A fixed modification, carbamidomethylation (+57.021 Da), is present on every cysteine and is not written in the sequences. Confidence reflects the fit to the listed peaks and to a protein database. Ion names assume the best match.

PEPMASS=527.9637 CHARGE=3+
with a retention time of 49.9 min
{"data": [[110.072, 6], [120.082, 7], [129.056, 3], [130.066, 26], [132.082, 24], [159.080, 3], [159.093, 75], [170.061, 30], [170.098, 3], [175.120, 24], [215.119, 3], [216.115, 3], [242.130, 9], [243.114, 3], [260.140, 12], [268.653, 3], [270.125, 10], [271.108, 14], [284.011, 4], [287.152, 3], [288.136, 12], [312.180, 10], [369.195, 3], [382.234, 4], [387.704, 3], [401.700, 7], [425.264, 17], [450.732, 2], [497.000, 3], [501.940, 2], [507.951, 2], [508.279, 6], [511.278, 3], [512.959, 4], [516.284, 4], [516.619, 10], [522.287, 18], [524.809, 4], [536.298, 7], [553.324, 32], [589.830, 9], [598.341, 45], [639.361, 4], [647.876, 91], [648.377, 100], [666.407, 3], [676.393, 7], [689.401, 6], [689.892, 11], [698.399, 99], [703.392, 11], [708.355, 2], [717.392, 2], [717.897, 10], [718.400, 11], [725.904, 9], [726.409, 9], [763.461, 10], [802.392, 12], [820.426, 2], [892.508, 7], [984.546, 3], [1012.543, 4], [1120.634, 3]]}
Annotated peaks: y1+ = 175.120, y2+ = 312.180, y3+ = 425.264, y4+ = 553.324, y5+ = 666.407, y6+ = 763.461, y6++ = 382.234, y7+ = 892.508, y8++ = 524.809, y9++ = 598.341, y10++ = 647.876, y11++ = 698.399, b2+ = 288.136, y4-NH3+ = 536.298, y4-NH3++ = 268.653, y9-NH3++ = 589.830, y10-NH3++ = 639.361, y11-H2O++ = 689.401, y11-NH3++ = 689.892, b2-H2O+ = 270.125, b3-H2O+ = 369.195, b6-NH3+ = 802.392, b6-NH3++ = 401.700, a2+ = 260.140, prec-NH3+++ = 522.287, imm H = 110.072, imm F = 120.082, imm W = 159.093, y10++ isotope = 648.377
Sequence: WTVFREPIQLHR (99%)
PTMs: none; Molecular formula: C74H112N22O17; Precursor mass error: +7.4 ppm; Matched intensity: 72%; Backbone bonds with an ion: 11 of 11; Organism: Homo sapiens; Measured neutral mass: 1580.869 Da; Order not fixed by the main ion series: none

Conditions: The biological source of the sample is Homo sapiens. Fragmentation used: HCD.